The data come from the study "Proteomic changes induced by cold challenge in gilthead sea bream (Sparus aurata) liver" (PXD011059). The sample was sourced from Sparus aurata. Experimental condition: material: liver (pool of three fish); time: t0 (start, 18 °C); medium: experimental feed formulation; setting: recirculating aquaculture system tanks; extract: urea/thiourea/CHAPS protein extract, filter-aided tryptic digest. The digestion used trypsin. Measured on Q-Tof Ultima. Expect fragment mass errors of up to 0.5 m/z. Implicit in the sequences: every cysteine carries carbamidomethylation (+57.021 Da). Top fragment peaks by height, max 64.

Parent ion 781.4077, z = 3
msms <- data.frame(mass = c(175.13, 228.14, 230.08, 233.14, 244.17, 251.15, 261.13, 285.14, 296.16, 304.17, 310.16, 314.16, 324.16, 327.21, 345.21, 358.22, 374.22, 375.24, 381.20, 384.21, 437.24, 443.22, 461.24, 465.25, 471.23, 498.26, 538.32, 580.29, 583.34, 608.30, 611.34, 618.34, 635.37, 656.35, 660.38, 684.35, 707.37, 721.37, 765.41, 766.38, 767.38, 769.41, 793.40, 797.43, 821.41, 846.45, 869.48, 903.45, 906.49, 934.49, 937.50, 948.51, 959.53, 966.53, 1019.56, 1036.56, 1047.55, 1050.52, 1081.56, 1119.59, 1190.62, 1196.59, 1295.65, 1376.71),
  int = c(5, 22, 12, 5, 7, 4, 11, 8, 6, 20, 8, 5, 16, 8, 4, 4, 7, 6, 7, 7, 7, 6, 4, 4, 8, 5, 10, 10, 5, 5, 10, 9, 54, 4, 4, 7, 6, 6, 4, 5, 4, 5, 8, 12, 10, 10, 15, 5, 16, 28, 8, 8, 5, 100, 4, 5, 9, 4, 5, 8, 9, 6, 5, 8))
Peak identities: 175.13 = y1, 228.14 = b2, 244.17 = y2-H2O, 310.16 = b3-NH3, 327.21 = b3, 358.22 = y3-NH3, 538.32 = y4, 583.34 = a5, 611.34 = b5, 618.34 = y5-NH3, 635.37 = y5, 765.41 = y6-NH3, 769.41 = a6, 797.43 = b6, 869.48 = y7, 906.49 = a7, 934.49 = b7, 948.51 = y8-H2O, 966.53 = y8, 1019.56 = a8, 1047.55 = b8, 1081.56 = y9, 1196.59 = y10, 1295.65 = y11, 1376.71 = b11
What it could be:
#1 INVFHWHIVDDPSFPYLSR | 0.99
Matched intensity: 57%
Species: Sparus aurata